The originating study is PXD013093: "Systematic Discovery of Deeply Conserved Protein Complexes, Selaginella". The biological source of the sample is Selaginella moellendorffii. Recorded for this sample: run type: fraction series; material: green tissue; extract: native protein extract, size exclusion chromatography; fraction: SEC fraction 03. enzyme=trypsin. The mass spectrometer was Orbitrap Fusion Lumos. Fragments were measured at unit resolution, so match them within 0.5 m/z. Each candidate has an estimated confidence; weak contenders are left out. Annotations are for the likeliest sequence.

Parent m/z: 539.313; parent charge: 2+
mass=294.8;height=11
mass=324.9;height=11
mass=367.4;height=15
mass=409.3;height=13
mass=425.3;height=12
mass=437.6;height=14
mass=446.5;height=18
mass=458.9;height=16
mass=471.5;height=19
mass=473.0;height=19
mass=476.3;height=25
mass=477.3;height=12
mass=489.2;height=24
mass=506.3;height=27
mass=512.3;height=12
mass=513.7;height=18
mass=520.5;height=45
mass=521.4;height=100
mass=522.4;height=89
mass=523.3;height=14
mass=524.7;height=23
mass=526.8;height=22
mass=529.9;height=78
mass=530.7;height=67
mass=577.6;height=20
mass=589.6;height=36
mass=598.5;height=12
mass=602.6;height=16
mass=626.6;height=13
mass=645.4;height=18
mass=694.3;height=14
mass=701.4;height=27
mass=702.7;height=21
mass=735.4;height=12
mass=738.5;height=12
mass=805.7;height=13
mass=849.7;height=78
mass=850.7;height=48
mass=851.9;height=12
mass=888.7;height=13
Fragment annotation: y4 476.3; y5 589.6; y6 702.7; y7 849.7; b5 602.6; b4-H2O 471.5; precursor-H2O²⁺ 529.9; y7 iso1 850.7
Ranked matches:
1. LDFLISELK, confident
Modifications: none; Molecular formula: C51H84N10O15; Theoretical neutral mass: 1076.6118 Da; Explained intensity: 30%; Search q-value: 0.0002; Protein's organism: Selaginella moellendorffii; Observed mass: 1076.611 Da; Stretches of unproven order: L1-D2, S6-K9